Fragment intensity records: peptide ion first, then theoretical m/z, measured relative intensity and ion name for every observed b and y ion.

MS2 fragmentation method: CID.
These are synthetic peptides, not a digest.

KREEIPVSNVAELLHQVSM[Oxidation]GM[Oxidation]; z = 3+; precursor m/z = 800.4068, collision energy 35
370.110 : 3 (y3)
457.142 : 12 (y4)
527.288 : 1 (b9++)
556.211 : 1 (y5)
576.822 : 5 (b10++)
612.341 : 3 (b11++)
656.373 : 2 (b5)
676.862 : 3 (b12++)
733.404 : 7 (b13++)
789.946 : 5 (b14++)
821.328 : 4 (y7)
852.494 : 1 (b7)
858.476 : 6 (b15++)
872.424 : 2 (y16++)
922.505 : 8 (b16++)
934.412 : 3 (y8)
972.039 : 100 (b17++)
1015.555 : 21 (b18++)
1047.496 : 2 (y9)
1089.073 : 49 (b19++)
1117.583 : 25 (b20++)
1176.539 : 2 (y10)
1247.576 : 2 (y11)

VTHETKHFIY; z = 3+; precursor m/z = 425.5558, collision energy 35
182.081 : 16 (y1)
201.123 : 3 (b2)
295.165 : 2 (y2)
338.182 : 1 (b3)
404.721 : 5 (y6++)
467.225 : 2 (b4)
469.243 : 2 (y7++)
490.751 : 14 (b8++)
537.772 : 27 (y8++)
547.293 : 100 (b9++)
579.293 : 2 (y4)
588.296 : 16 (y9++)

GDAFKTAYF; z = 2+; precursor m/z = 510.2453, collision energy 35
166.086 : 36 (y1)
173.056 : 4 (b2)
244.093 : 10 (b3)
329.150 : 31 (y2)
346.174 : 7 (b7++)
391.161 : 13 (b4)
400.187 : 2 (y3)
424.221 : 27 (y7++)
427.706 : 11 (b8++)
501.234 : 24 (y4)
519.256 : 4 (b5)
620.304 : 3 (b6)
629.329 : 54 (y5)
691.341 : 26 (b7)
776.398 : 30 (y6)
847.435 : 17 (y7)
854.404 : 100 (b8)

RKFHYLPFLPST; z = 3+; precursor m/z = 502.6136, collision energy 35
304.150 : 13 (y3)
423.243 : 1 (b6++)
545.303 : 3 (b8++)
601.845 : 100 (b9++)
650.372 : 2 (b10++)
693.888 : 6 (b11++)

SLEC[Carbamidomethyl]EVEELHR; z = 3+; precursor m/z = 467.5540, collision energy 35
201.123 : 7 (b2)
456.233 : 2 (y7++)
536.248 : 9 (y8++)
600.769 : 100 (y9++)
657.311 : 2 (y10++)

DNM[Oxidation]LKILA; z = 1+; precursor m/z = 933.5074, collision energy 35
377.113 : 23 (b3)
444.318 : 5 (y4)
490.197 : 29 (b4)
557.402 : 3 (y5)
618.292 : 15 (b5)
704.438 : 3 (y6)
731.376 : 95 (b6)
818.480 : 26 (y7)
844.460 : 100 (b7)

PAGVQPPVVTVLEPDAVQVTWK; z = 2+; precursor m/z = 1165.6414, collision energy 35
434.240 : 3 (y3)
453.246 : 15 (b5)
533.308 : 3 (y4)
550.298 : 2 (b6)
661.367 : 4 (y5)
746.420 : 8 (b8)
760.435 : 1 (y6)
831.472 : 10 (y7)
845.488 : 16 (b9)
939.522 : 100 (y17++)
946.499 : 8 (y8)
1003.552 : 5 (y18++)
1043.552 : 61 (y9)
1045.604 : 11 (b11)
1053.086 : 1 (y19++)
1081.596 : 2 (y20++)
1172.595 : 7 (y10)
1285.679 : 23 (y11)
1287.731 : 28 (b13)
1384.747 : 10 (y12)
1485.795 : 34 (y13)
1499.810 : 4 (b15)
1584.863 : 15 (y14)
1669.916 : 4 (b17)
1780.984 : 7 (y16)
1878.037 : 56 (y17)
1897.043 : 3 (b19)
1998.091 : 1 (b20)

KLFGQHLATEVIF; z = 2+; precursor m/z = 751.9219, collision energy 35
279.170 : 2 (y2)
563.306 : 14 (b10++)
574.335 : 1 (b5)
612.840 : 69 (b11++)
669.382 : 100 (b12++)
711.394 : 2 (b6)
824.478 : 4 (b7)
895.515 : 3 (b8)
929.509 : 1 (y8)
996.562 : 2 (b9)
1125.605 : 3 (b10)
1224.674 : 7 (b11)

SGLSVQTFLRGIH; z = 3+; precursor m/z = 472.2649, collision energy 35
145.061 : 1 (b2)
156.077 : 2 (y1)
258.145 : 10 (b3)
345.177 : 5 (b4)
371.722 : 3 (y6++)
422.245 : 7 (y7++)
444.245 : 5 (b5)
486.275 : 20 (y8++)
535.809 : 24 (y9++)
579.325 : 100 (y10++)
635.867 : 42 (y11++)
664.378 : 11 (y12++)

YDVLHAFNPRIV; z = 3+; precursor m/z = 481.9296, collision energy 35
194.139 : 1 (y3++)
242.666 : 7 (y4++)
279.098 : 24 (b2)
299.687 : 2 (y5++)
314.658 : 5 (b5++)
350.177 : 8 (b6++)
373.221 : 1 (y6++)
378.166 : 5 (b3)
387.271 : 4 (y3)
408.740 : 2 (y7++)
423.711 : 9 (b7++)
484.324 : 3 (y4)
533.811 : 23 (y9++)
583.346 : 100 (y10++)
598.367 : 18 (y5)
607.309 : 2 (b10++)
628.309 : 3 (b5)
640.859 : 56 (y11++)
663.851 : 7 (b11++)
699.346 : 2 (b6)
745.436 : 9 (y6)
816.473 : 7 (y7)
846.414 : 3 (b7)
960.457 : 1 (b8)